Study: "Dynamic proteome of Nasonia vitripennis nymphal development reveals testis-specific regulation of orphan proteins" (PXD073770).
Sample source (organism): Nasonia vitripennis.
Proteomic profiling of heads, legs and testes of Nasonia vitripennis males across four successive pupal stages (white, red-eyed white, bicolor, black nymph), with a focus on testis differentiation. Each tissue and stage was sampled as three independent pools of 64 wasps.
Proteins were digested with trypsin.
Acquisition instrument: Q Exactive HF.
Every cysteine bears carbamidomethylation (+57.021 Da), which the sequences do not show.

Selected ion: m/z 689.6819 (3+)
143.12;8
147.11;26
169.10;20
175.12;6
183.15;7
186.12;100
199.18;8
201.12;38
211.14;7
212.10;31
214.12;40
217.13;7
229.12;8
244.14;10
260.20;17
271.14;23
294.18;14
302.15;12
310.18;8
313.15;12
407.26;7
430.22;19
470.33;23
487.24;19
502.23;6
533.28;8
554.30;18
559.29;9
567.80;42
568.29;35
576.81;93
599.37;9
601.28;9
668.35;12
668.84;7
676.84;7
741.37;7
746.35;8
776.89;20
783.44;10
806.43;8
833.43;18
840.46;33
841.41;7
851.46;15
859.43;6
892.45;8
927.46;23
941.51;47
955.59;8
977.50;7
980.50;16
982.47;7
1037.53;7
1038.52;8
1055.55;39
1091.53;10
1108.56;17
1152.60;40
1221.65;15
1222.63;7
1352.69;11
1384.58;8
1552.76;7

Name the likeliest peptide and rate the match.
* NVGMLAEMLQEHDEPILK (confident, 99%)

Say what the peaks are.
{"y1": 147.11, "a2": 186.12, "b2": 214.12, "y2": 260.20, "b3": 271.14, "int GML": 302.15, "y4": 470.33, "int EMLQ": 502.23, "b6-H2O": 568.29, "y5": 599.37, "y11^2+": 676.84, "y12^2+": 741.37, "y13^2+": 776.89, "y14^2+": 833.43, "y7": 851.46, "y16^2+": 927.46, "y8": 980.50, "y9-NH3": 1091.53, "y9": 1108.56, "y10": 1221.65, "y11": 1352.69, "y13": 1552.76}